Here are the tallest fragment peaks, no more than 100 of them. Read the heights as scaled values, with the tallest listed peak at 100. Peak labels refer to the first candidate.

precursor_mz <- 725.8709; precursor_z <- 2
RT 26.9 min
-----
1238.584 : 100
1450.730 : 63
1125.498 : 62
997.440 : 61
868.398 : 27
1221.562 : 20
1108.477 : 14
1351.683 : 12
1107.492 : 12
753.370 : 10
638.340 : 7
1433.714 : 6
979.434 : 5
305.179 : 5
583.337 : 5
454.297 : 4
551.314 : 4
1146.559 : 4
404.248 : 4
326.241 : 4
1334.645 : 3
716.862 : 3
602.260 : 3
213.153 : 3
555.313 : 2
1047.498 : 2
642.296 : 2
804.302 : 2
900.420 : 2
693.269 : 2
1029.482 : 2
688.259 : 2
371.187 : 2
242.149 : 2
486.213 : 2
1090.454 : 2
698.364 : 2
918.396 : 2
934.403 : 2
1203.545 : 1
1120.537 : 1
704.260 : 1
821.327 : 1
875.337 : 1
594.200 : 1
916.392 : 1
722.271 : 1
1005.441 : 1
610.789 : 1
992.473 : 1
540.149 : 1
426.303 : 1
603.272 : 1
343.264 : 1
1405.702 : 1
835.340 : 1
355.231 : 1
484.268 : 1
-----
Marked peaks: y3 = 305.179, y4 = 404.248, y5 = 551.314, y6 = 638.340, y7 = 753.370, y8 = 868.398, y9 = 997.440, y10 = 1125.498, y11 = 1238.584, y12 = 1351.683, b3 = 326.241, b4 = 454.297, b5 = 583.337, b6 = 698.364, b8 = 900.420, b9 = 1047.498, b10 = 1146.559, y9-H2O = 979.434, y10-H2O = 1107.492, y10-NH3 = 1108.477, y11-NH3 = 1221.562, y11-H2O^2 = 610.789, y12-NH3 = 1334.645, b9-H2O = 1029.482, a4 = 426.303, prec-H2O^2 = 716.862, prec = 1450.730, LQ internal = 242.149, ILQ internal = 355.231, LQE internal = 371.187, LQED internal = 486.213
Putative peptide: VILQEDDSFVASK [99%]
Modified residues: none
Mass error: -5.4 ppm
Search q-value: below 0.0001

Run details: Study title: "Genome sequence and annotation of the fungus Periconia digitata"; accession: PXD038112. In terms of species, the sample is from Periconia digitata. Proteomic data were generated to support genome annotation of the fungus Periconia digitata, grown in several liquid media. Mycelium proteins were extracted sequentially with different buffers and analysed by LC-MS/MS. Sample details: strain: Y3 (CNCM I-4278); material: mycelium. The proteins had been digested by trypsin. Mass spectrometer: timsTOF Pro.